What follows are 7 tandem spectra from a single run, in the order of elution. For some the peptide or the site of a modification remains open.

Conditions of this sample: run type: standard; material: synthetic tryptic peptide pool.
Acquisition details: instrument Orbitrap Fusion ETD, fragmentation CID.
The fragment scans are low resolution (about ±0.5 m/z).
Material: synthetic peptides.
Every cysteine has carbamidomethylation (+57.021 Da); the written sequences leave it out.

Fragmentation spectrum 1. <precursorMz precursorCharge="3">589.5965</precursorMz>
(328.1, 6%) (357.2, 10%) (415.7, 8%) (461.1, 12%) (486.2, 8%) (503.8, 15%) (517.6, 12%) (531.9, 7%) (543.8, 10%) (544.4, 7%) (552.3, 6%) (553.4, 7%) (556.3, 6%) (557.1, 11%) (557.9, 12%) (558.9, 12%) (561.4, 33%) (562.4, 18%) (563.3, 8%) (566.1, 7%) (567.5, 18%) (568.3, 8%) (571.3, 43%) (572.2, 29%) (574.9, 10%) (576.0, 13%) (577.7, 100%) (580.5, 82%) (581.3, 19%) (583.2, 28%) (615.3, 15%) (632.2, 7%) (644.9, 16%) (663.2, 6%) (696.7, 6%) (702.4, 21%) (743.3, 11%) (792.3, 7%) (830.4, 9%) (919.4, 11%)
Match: ESM(ox)DDSGKASQEEPLK
Posterior probability: 99%
Ions assigned: 357.2 -> y3 | 415.7 -> y7++ | 461.1 -> b4-H2O | 486.2 -> y4 | 503.8 -> b10-H2O++ | 517.6 -> y14+++ | 543.8 -> y10++ | 566.1 -> a5 | 615.3 -> y5 | 632.2 -> b12-H2O++ | 644.9 -> y12++ | 663.2 -> b6-H2O | 696.7 -> b13-H2O++ | 702.4 -> y13++ | 743.3 -> y6 | 830.4 -> y7 | 919.4 -> b9-H2O

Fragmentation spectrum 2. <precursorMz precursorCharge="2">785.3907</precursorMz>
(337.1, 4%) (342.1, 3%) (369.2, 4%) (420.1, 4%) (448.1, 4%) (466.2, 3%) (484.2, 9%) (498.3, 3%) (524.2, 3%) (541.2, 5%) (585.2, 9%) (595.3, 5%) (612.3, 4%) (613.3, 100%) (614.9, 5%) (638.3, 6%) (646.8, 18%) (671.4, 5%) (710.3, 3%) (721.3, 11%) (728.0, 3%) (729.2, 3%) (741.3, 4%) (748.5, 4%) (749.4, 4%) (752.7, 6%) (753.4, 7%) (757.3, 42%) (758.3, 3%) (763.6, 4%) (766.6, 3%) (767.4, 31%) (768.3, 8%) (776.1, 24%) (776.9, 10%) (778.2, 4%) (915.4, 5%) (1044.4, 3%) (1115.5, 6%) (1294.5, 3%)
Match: none found

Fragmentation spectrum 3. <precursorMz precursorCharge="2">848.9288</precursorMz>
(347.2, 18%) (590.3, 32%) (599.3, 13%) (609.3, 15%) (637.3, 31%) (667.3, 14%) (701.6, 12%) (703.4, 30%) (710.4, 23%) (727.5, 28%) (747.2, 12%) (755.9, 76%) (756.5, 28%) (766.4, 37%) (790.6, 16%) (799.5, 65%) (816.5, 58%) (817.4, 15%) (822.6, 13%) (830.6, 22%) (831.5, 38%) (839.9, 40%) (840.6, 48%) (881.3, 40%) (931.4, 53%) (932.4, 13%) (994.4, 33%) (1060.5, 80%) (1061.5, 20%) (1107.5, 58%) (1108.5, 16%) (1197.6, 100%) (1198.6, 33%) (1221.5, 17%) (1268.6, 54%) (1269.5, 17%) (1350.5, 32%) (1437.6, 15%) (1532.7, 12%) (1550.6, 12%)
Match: VSGGQAHEDLLNESIK
Posterior probability: 99%
Ions assigned: 347.2 -> y3 | 590.3 -> y5 | 599.3 -> y10++ | 609.3 -> a7 | 637.3 -> b7 | 703.4 -> y6 | 727.5 -> y13++ | 755.9 -> y14++ | 766.4 -> b8 | 790.6 -> y15-H2O++ | 799.5 -> y15++ or y7-NH3 | 816.5 -> y7 | 817.4 -> y7 iso1 | 839.9 -> parent-H2O++ | 881.3 -> b9 | 931.4 -> y8 | 932.4 -> y8 iso1 | 994.4 -> b10 | 1060.5 -> y9 | 1061.5 -> y9 iso1 | 1107.5 -> b11 | 1108.5 -> b11 iso1 | 1197.6 -> y10 | 1198.6 -> y10 iso1 | 1221.5 -> b12 | 1268.6 -> y11 | 1269.5 -> y11 iso1 | 1350.5 -> b13 | 1437.6 -> b14 | 1532.7 -> b15-H2O | 1550.6 -> b15

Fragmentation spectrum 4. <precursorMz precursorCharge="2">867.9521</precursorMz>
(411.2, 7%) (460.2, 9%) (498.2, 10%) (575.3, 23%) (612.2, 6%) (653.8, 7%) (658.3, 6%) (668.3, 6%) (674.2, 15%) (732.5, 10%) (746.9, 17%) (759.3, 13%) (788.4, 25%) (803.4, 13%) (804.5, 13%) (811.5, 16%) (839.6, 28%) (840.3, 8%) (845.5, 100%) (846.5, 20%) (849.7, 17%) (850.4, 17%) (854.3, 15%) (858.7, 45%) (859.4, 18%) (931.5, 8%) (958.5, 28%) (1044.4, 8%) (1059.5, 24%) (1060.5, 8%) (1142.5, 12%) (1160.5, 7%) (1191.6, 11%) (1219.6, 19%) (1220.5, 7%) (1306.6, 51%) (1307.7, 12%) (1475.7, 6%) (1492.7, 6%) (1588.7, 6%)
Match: EISVSCTIGNVDTVLK
Posterior probability: 99%
Ions assigned: 411.2 -> b4-H2O | 460.2 -> y4 | 498.2 -> b5-H2O | 575.3 -> y5 | 653.8 -> y12++ | 658.3 -> b6-H2O | 674.2 -> y6 | 746.9 -> y14++ | 759.3 -> b7-H2O | 788.4 -> y7 | 803.4 -> y15++ | 845.5 -> y8 | 846.5 -> y8 iso1 | 858.7 -> parent-H2O++ | 958.5 -> y9 | 1044.4 -> b10-NH3 | 1059.5 -> y10 | 1060.5 -> y10 iso1 | 1142.5 -> b11-H2O | 1160.5 -> b11 | 1219.6 -> y11 | 1220.5 -> y11 iso1 | 1306.6 -> y12 | 1307.7 -> y12 iso1 | 1492.7 -> y14 | 1588.7 -> b15

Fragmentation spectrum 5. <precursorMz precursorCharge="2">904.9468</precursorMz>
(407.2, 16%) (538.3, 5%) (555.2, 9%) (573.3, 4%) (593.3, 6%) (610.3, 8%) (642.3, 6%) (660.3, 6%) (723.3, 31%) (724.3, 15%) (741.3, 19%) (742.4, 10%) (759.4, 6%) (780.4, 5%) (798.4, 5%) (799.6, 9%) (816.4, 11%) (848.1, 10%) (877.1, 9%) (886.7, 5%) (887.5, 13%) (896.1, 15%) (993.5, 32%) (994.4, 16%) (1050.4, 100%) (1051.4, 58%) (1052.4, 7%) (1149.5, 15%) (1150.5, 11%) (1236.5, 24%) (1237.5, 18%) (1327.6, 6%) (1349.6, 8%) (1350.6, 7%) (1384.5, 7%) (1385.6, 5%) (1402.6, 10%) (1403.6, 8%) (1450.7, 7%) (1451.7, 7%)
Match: NPFTLSVGPESSWPYK
Posterior probability: 99%
Ions assigned: 407.2 -> y3 | 555.2 -> b5-H2O | 573.3 -> b5 | 593.3 -> y4 | 642.3 -> b6-H2O | 660.3 -> b6 | 741.3 -> b7-H2O | 742.4 -> b7-H2O iso1 | 759.4 -> b7 | 798.4 -> b8-H2O | 799.6 -> y14++ | 816.4 -> b8 | 848.1 -> y15++ | 896.1 -> parent-H2O++ | 993.5 -> y8 | 994.4 -> y8 iso1 | 1050.4 -> y9 | 1051.4 -> y9 iso1 | 1149.5 -> y10 | 1150.5 -> y10 iso1 | 1236.5 -> y11 | 1237.5 -> y11 iso1 | 1349.6 -> y12 | 1350.6 -> y12 iso1 | 1384.5 -> b13-H2O | 1402.6 -> b13 | 1403.6 -> b13 iso1 | 1450.7 -> y13 | 1451.7 -> y13 iso1

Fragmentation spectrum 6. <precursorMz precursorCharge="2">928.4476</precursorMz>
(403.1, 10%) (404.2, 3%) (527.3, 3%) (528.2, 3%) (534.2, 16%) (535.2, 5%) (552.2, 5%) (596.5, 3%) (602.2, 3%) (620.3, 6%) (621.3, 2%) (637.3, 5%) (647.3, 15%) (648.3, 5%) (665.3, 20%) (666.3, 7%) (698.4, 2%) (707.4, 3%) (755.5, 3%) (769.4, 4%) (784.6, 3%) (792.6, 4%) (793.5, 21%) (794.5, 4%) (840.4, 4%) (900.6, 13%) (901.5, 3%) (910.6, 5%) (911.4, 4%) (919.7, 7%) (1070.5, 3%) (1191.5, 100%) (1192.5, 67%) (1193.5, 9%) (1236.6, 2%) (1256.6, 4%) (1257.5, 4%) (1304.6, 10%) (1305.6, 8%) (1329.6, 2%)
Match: GMLSYIPPEMFLESNK
Posterior probability: 60%
Not ruled out: something unlisted (confidence 40%)
Ions assigned: 534.2 -> b5-H2O | 535.2 -> b5-H2O iso1 | 552.2 -> b5 | 596.5 -> y10++ | 637.3 -> a6 | 647.3 -> b6-H2O | 648.3 -> b6-H2O iso1 | 665.3 -> b6 | 666.3 -> b6 iso1 | 1191.5 -> y10 | 1192.5 -> y10 iso1 | 1304.6 -> y11 | 1305.6 -> y11 iso1

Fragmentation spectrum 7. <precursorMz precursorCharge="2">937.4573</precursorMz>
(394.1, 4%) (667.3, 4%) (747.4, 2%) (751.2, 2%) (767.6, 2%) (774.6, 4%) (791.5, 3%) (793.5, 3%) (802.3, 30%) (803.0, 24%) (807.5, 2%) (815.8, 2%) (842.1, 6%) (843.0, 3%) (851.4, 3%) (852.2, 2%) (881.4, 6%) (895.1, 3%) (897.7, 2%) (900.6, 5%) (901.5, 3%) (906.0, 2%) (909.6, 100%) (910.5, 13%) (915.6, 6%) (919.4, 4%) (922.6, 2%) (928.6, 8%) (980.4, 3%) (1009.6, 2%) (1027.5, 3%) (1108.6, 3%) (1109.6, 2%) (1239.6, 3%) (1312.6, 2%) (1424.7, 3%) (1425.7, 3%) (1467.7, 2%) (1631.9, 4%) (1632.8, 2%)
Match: TAAYDIMQEFMALELK
Posterior probability: 90%
Ions assigned: 815.8 -> y13++ | 851.4 -> y7 | 928.6 -> parent-H2O++ | 980.4 -> y8 | 1108.6 -> y9 | 1109.6 -> y9 iso1 | 1239.6 -> y10